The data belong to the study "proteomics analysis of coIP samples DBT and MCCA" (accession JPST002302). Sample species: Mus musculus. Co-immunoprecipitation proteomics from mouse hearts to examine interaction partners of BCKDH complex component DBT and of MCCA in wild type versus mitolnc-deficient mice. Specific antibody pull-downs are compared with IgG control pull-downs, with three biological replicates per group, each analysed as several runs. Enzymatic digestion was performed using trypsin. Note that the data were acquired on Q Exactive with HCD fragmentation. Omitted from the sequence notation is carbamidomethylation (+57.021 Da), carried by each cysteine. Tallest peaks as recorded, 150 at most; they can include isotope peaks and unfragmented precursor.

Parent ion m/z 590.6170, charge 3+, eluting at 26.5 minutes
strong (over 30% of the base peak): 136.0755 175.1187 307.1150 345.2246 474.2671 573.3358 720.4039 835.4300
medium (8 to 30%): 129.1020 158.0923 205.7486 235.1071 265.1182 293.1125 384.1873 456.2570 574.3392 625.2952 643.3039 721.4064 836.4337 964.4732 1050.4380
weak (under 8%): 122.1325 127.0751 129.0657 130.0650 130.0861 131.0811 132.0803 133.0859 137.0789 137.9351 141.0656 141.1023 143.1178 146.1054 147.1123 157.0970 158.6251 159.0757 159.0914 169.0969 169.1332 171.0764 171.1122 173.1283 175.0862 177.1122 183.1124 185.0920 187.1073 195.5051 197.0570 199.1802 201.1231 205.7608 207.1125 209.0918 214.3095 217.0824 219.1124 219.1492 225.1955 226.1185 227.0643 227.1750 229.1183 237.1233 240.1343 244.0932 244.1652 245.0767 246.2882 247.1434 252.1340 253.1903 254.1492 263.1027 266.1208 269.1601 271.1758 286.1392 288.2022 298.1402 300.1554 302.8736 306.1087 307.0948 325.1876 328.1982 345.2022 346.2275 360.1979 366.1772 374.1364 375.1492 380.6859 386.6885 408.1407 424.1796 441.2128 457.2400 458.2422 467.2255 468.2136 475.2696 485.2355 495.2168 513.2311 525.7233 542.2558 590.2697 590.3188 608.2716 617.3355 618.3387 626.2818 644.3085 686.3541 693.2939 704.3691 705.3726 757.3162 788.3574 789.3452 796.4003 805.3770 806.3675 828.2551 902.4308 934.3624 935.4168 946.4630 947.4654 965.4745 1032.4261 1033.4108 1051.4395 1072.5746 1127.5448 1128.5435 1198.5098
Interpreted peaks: immonium Y 136.0755 | y4+ 474.2671 | y5+ 573.3358 | y7+ 835.4300 | y3+ 345.2246 | y6+ 720.4039 | y1+ 175.1187 | b6+ 643.3039 | b6-H2O+ 625.2952 | b9+ 1050.4380 | y8+ 964.4732 | y7+ iso1 836.4337 | internal DF-CO 235.1071 | b3+ 384.1873 | y5+ iso1 574.3392 | y6+ iso1 721.4064 | internal TY 265.1182 | y1-NH3+ 158.0923 | internal YE 293.1125 | y4-H2O+ 456.2570 | y4+ iso1 475.2696 | b2-NH3+ 252.1340 | b7+ 806.3675 | immonium Y iso1 137.0789 | b5+ 542.2558 | internal FV-CO 219.1492 | y8+ iso1 965.4745 | y8-H2O+ 946.4630 | b9+ iso1 1051.4395 | b4+ 485.2355 | y4-NH3+ 457.2400 | internal GL-CO 143.1178 | b7-H2O+ 788.3574 | internal ED 245.0767 | b6-NH3+ 626.2818 | b2+ 269.1601 | internal VE-CO 201.1231 | internal TY-CO 237.1233 | b9++ 525.7233 | y3-NH3+ 328.1982 | b4-H2O+ 467.2255 | internal DF 263.1027 | internal VE 229.1183 | y2-NH3+ 271.1758 | y2+ 288.2022 | y3+ iso1 346.2275 | internal TG 159.0757 | internal ED-H2O 227.0643 | b6+ iso1 644.3085 | y9+ 1127.5448 | b9-H2O+ 1032.4261 | b3-H2O+ 366.1772 | internal YED 408.1407 | y8-H2O+ iso1 947.4654 | internal GL 171.1122 | b8+ 935.4168 | b1+ 141.0656 | internal TY iso1 266.1208 | y9+ iso1 1128.5435 | internal VEG 286.1392 | b7-NH3+ 789.3452 | internal EGL 300.1554 | internal FV 247.1434 | internal DTGT 375.1492 | b9-NH3+ 1033.4108 | internal TG-CO 131.0811 | b8++ 468.2136 | y4-NH3+ iso1 458.2422 | internal DT 217.0824
Suggested sequence: (+26.02)-NKDTGTYEDFVEGLR (fairly confident)
Modified residues: an acetaldehyde adduct on the N-terminus | Theoretical neutral mass: 1768.8268 Da | Precursor mass error: +1.3 ppm | Protein: Myosin light chain 3 (Myl3, P09542) | Residues: 133-147 | Protein's organism: Mus musculus | Measured neutral mass: 1768.829 Da